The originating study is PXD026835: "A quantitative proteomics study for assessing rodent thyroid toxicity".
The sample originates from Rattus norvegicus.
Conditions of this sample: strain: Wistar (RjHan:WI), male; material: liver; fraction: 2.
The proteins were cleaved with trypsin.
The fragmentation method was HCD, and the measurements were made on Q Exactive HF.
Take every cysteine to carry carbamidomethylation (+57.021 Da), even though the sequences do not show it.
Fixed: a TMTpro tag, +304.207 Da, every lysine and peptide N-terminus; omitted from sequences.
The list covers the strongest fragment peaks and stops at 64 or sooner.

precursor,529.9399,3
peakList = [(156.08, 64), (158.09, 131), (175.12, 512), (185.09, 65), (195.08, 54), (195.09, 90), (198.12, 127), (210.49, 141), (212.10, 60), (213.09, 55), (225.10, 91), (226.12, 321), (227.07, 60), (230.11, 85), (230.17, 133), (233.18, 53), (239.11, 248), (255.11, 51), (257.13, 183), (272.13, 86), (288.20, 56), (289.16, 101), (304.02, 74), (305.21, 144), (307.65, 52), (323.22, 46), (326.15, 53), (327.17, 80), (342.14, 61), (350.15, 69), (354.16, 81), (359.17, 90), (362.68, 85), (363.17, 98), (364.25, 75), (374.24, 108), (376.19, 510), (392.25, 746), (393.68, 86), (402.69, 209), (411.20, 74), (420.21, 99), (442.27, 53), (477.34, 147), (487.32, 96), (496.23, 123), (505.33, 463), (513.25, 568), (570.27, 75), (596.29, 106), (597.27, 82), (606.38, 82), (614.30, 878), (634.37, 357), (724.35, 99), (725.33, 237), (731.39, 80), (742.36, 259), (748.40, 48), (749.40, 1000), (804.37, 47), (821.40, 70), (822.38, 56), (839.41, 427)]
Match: SLEDPQTHSNR
Posterior probability: 99%
Mods: only the fixed ones; Precursor error: +0.3 ppm; Explained intensity: 85%; Bond coverage: 10 of 10; Cleavage: one end was not made by the enzyme; Residues the ladder does not order: none
Peaks accounted for:
749.40  b4
614.30  y5
392.25  b1
513.25  y4
175.12  y1
376.19  y3
505.33  b2
839.41  y7
634.37  b3
226.12  internal-PQ
742.36  y6
239.11  internal-TH
725.33  y6-NH3
257.13  y4(2+)
477.34  a2
305.21  cleaved tag
158.09  y1-NH3
198.12  internal-PQ-CO
496.23  y4-NH3
596.29  y5-H2O
289.16  y2
724.35  y6-H2O
420.21  y7(2+)
363.17  y6-NH3(2+)
487.32  b2-H2O
225.10  internal-HS
359.17  y3-NH3
272.13  y2-NH3
362.68  y6-H2O(2+)
230.11  internal-QT
606.38  a3
597.27  y5-NH3
327.17  internal-PQT
731.39  b4-H2O
364.25  a1
411.20  y7-H2O(2+)
821.40  y7-H2O
185.09  internal-DP-CO
212.10  internal-QT-H2O
822.38  y7-NH3
213.09  internal-DP
326.15  internal-THS
307.65  y5(2+)